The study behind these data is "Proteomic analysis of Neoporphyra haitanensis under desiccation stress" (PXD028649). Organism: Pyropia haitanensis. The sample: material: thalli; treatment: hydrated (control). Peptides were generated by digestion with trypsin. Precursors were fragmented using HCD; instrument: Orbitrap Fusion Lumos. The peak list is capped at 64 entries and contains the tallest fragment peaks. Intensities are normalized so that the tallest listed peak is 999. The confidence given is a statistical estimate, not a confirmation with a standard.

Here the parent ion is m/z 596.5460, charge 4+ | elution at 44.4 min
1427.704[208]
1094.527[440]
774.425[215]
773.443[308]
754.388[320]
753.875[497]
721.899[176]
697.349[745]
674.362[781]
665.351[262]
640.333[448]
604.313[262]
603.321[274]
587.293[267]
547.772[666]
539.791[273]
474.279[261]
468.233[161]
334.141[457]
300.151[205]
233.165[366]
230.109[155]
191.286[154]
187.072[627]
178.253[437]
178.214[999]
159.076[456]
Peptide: GEFLSNTQLDALSSM[Oxidation]VAEGNKR (confidence 90%)
Elemental formula: C99H163N29O37S; Theoretical neutral mass: 2382.1485 Da; Mass error: +2.7 ppm; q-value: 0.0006; Order taken from the database: G1-E2, L4-Q8, D10-A11, S13-V16, G19-R22
Marked peaks:
- 474.279: y4
- 603.321: y5 +E
- 674.362: y6 +A
- 1094.527: y10
- 547.772: y10++
- 604.313: y11++ +L
- 697.349: y13++ +DA
- 753.875: y14++ +L
- 187.072: b2 +GE
- 334.141: b3 +F
- 159.076: a2